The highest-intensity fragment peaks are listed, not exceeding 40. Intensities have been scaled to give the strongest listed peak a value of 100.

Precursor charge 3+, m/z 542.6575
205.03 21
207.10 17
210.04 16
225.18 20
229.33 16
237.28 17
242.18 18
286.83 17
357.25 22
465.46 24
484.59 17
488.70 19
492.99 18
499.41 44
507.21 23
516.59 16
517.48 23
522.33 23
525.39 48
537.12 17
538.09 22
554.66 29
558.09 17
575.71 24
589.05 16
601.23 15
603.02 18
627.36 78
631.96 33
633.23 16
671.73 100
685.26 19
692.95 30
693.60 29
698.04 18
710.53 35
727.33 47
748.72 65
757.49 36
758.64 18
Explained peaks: 757.49 (y6) | 522.33 (y8²⁺ +DK(carb)) | 692.95 (y11²⁺ +DLI) | 242.18 (b2 +LQ) | 357.25 (b3 +D) | 225.18 (b2-NH3) | 758.64 (y6 isotope)
Sequence: LQDLIDK(carb)LQQKLK [90%]
PTMs: carbamylation on K7 | Chemical formula: C72H128N20O22 | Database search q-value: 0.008 | Source protein: Myosin-4 (unc-54, P02566) | Species: Caenorhabditis elegans | Residues the ladder does not order: L1-Q2, D6-K7, L8-K13

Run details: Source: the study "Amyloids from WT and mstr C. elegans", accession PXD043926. Taxonomy: Caenorhabditis elegans. The study profiles the amyloid proteome of Caenorhabditis elegans, comparing wild-type (N2) worms with an mstr strain. Amyloids were enriched from young adult worms and analysed by bottom-up proteomics. The sample: strain: N2; genotype: wild type; material: whole worms; time: young adult; extract: amyloid enrichment (water-recovered, NaCl-precipitated insoluble fraction). Enzyme: trypsin. Data were collected with HCD fragmentation on Orbitrap Fusion Lumos. Fragments were measured at unit resolution, so match them within 0.5 m/z.